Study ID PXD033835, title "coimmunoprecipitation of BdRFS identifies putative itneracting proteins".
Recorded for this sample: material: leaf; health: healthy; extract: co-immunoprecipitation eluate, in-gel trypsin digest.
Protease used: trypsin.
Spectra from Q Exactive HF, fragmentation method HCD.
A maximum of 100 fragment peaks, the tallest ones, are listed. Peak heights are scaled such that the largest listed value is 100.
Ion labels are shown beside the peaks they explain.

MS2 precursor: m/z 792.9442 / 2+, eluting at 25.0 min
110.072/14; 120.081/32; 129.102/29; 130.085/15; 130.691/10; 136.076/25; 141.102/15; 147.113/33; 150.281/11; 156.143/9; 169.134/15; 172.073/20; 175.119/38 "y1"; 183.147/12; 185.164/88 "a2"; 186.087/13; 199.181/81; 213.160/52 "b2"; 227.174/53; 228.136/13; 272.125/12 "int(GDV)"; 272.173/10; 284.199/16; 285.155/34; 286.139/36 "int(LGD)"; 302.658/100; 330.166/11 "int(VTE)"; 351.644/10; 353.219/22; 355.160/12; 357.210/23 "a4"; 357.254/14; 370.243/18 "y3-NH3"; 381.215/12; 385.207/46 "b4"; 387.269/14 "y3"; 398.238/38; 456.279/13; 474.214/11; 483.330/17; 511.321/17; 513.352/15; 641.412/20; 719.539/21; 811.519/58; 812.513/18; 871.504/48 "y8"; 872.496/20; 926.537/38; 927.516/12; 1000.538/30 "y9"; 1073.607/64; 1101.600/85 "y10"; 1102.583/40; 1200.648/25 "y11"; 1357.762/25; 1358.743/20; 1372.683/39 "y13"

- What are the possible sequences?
  VLGDVTEGNALEVLR (90%)

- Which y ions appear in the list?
  y1, y3, y8, y9, y10, y11 and y13.

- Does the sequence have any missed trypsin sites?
  Missed sites: 0.

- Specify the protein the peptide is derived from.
  GMP synthase [glutamine-hydrolyzing] (LOC100831654, I1I2T4), residues 428 to 442.